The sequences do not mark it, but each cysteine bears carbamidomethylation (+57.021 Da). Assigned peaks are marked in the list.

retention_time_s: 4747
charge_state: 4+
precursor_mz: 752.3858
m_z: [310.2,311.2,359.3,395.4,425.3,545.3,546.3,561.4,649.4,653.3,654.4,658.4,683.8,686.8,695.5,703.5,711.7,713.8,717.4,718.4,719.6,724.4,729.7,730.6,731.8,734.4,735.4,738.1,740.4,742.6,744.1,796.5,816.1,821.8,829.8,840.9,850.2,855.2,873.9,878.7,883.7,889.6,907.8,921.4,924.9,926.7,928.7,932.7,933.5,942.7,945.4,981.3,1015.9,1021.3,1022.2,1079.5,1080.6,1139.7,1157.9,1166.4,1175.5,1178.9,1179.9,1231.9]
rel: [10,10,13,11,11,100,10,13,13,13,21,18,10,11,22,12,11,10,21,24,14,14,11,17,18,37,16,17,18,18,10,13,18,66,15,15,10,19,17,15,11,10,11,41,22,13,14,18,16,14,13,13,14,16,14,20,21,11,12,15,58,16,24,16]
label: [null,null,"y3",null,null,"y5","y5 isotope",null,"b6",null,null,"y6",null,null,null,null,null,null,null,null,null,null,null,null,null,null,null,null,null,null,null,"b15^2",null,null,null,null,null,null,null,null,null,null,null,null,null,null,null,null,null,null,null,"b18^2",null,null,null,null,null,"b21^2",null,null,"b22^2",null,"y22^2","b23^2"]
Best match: TSALYIVGNKLEGNMQQLSDDAIGELAR (90%)
PTMs: none
Intensity explained: 25%
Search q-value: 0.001
Order taken from the database: T1-I6, V7-M15, Q16-L18, S19-D21, G24-E25, L26-R28

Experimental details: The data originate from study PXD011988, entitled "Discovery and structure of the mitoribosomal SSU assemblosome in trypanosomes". Sample source (organism): Trypanosoma brucei brucei TREU927. Experimental condition: strain: TREU927; material: affinity-purified mitoribosomal small subunit assembly intermediate. Protease used: trypsin. The instrument was LTQ Orbitrap Elite. MS2 resolution: low (0.5 m/z tolerance).